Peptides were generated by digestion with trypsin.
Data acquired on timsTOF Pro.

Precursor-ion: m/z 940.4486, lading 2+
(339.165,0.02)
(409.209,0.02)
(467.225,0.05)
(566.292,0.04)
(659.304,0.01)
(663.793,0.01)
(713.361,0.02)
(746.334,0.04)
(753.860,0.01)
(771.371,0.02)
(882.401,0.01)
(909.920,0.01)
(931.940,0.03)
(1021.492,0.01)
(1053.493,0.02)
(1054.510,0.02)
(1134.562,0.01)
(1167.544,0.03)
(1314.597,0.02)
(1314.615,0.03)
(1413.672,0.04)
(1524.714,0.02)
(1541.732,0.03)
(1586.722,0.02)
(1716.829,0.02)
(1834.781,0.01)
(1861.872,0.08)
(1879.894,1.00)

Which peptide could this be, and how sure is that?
{"[-17.0265]-QNIQVFNGHLSYSDFK": "99%"}

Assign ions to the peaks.
339.165: b3, 409.209: y3, 467.225: b4, 566.292: b5, 659.304: y5, 713.361: b6, 746.334: y6, 771.371: y13^2, 931.940: p-17^2, 1021.492: b9, 1053.493: y9, 1134.562: b10, 1167.544: y10, 1314.615: y11, 1413.672: y12, 1524.714: y13-17, 1541.732: y13, 1586.722: b14, 1879.894: p

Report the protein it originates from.
Vitellogenin 3, phosvitinless isoform X1 (vtg3, A0A1S3T3I9, Salmo salar), residues 695 to 710; number of other genes with the same peptide: 1.

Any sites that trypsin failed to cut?
None present.